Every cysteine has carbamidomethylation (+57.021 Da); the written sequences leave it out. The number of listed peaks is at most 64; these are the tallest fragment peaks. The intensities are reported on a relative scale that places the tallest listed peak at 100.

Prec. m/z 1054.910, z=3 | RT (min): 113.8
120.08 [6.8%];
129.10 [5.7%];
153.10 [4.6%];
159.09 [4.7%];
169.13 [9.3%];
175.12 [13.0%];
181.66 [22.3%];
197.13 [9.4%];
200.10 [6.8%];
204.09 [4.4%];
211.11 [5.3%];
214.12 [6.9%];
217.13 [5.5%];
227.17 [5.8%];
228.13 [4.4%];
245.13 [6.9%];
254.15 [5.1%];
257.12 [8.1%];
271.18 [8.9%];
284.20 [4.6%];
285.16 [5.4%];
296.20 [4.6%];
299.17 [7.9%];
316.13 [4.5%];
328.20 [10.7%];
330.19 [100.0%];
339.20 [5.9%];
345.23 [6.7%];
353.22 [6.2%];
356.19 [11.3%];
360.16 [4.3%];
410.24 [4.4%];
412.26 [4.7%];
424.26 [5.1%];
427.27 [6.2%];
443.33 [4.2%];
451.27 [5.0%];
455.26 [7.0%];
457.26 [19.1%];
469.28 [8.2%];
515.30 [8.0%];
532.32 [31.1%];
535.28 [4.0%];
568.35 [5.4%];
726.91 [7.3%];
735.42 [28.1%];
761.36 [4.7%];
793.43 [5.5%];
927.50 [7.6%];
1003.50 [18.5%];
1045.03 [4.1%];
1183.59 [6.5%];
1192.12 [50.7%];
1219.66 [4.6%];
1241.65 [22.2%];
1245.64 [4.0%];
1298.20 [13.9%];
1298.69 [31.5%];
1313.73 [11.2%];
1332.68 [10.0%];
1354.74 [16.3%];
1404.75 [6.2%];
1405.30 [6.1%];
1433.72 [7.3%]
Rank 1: GVGAAVLIVPVVSTGEEDRPGAVVASAEPFLR (good)
Modified residues: none | Calculated mass: 3161.7085 Da | Explained intensity: 49% | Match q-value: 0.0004 | Source protein: Probable cytosol aminopeptidase (pepA, P9WHT3) | Position in protein: 22-53 | Neutral mass: 3161.708 Da | Order not shown by the fragments: G1-G3, P10-D18, P20-E28, P29-L31
Identified fragments: y1 +R 175.12 | y4 +PFL 532.32 | y13 1313.73 | y14++ +R 735.42 | y23++ 1192.12 | y24++ +V 1241.65 | y25++ +I 1298.20 | y26++ +L 1354.74 | b3 +GVG 214.12 | b4 +A 285.16 | b5 +A 356.19 | b6 +V 455.26 | b7 +L 568.35 | y2-NH3 271.18 | y4-NH3 515.30 | y23-NH3++ 1183.59 | a2 129.10 | a5 328.20 | a6 427.27 | int(GAA) 200.10 | int(VGA) 228.13 | int(AVL) 284.20 | int(VPV) 296.20 | int(VGAA) 299.17 | int(PGAVV) 424.26 | imm. F 120.08 | y25++ iso1 1298.69

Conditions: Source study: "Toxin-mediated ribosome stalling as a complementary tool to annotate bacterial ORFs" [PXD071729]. The sample analysed here came from Mycobacterium tuberculosis H37Rv. The proteins underwent trypsin digestion. Acquired on Orbitrap Eclipse.